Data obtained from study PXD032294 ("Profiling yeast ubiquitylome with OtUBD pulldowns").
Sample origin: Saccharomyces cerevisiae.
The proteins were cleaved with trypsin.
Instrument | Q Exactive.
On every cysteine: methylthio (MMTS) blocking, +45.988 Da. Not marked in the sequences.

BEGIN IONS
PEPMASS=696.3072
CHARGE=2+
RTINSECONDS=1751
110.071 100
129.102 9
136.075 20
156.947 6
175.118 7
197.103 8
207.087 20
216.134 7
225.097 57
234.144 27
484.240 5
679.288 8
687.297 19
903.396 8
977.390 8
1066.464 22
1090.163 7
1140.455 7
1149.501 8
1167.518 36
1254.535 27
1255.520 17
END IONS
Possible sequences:
1. HSTYSSSASSYSK	0.99
Formula: C58H86N16O24
Monoisotopic mass: 1390.6001 Da
Mass error: -0.2 ppm
Bond coverage: 6 of 12
Protein match: Serine/threonine-protein kinase KIN4 (KIN4, Q01919)
Location: 347-359
Organism: Saccharomyces cerevisiae
Order not fixed by the main ion series: S5-S9, S10-Y11, S12-K13
Interpreted peaks: 110.07 [immonium H], 129.10 [y1-H2O], 136.08 [immonium Y], 197.10 [a2], 207.09 [b2-H2O], 216.13 [y2-H2O], 225.10 [b2], 234.14 [y2], 484.24 [y4], 687.30 [prec-H2O++], 903.40 [y9], 977.39 [b10-H2O], 1066.46 [y10], 1140.46 [b11-H2O], 1149.50 [y11-H2O], 1167.52 [y11], 1254.54 [y12]